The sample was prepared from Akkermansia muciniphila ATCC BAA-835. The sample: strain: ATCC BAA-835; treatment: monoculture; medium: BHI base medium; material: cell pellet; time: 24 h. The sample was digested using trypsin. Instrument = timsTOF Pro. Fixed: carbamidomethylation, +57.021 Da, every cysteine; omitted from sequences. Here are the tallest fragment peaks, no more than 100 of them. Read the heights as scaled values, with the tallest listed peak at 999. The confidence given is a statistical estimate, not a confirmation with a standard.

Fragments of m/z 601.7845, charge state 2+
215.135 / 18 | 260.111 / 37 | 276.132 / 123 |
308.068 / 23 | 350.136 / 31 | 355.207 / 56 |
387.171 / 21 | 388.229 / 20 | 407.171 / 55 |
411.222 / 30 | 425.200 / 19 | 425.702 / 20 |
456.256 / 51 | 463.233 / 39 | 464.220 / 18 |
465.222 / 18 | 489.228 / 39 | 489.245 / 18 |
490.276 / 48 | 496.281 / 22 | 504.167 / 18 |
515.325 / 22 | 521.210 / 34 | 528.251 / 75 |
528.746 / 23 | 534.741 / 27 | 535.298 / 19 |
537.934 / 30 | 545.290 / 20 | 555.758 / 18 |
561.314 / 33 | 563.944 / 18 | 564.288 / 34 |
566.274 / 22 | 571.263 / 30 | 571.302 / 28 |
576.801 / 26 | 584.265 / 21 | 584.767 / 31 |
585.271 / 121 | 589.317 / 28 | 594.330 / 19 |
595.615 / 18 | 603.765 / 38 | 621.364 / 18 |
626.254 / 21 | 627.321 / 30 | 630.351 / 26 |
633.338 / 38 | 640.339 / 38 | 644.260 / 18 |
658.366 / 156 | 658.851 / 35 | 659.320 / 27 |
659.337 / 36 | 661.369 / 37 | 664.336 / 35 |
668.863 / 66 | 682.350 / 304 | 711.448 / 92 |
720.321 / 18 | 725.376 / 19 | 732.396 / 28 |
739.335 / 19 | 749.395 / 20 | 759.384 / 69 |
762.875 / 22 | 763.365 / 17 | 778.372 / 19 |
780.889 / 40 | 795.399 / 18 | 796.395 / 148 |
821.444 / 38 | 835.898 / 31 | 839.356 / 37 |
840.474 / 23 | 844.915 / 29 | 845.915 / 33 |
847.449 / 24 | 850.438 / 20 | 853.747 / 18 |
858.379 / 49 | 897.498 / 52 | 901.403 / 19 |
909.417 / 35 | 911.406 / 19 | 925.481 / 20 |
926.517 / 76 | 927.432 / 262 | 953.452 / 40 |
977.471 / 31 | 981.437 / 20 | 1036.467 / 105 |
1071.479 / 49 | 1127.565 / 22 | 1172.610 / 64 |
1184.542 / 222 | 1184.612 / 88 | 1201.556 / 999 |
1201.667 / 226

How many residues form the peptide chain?
The peptide has 10 residues.

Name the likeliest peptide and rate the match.
FQMNPETAHK (prob. 99%)

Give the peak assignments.
b2+	276.132
y3+	355.207
b3+	407.171
y4+	456.256
y8++	464.220
b4+	521.210
y9++	528.251
y6-H2O+	664.336
y6+	682.350
y7-H2O+	778.372
y7+	796.395
y8-H2O+	909.417
y8+	927.432

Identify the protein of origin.
Dihydroorotate dehydrogenase (quinone) (pyrD, B2UNA2), residues 14 to 23.

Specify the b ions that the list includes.
b2, b3 and b4.